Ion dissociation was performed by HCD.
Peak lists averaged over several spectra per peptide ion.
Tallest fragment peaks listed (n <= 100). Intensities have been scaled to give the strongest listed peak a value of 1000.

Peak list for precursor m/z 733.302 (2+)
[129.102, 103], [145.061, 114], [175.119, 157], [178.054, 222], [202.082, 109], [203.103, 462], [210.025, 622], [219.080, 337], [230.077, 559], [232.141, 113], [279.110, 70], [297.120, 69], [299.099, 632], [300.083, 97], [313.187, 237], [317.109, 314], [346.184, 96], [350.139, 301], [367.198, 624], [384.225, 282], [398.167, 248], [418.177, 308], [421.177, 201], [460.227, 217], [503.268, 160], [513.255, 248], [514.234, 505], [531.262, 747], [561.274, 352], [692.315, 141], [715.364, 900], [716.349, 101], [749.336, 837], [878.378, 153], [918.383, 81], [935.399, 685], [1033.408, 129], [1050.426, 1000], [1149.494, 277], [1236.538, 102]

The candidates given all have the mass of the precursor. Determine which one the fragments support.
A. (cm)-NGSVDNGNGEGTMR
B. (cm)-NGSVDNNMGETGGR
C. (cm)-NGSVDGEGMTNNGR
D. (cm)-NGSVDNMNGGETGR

(cm)-NGSVDGEGMTNNGR, labeled C.

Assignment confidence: 0.99
Identified fragments: 145.061 [a1] | 175.119 [y1] | 202.082 [a2] | 230.077 [b2] | 232.141 [y2] | 299.099 [b3-H2O] | 300.083 [b3-NH3] | 317.109 [b3] | 346.184 [y3] | 398.167 [b4-H2O] | 460.227 [y4] | 561.274 [y5] | 692.315 [y6] | 749.336 [y7] | 878.378 [y8] | 935.399 [y9] | 1033.408 [y10-NH3] | 1050.426 [y10] | 1149.494 [y11] | 1236.538 [y12]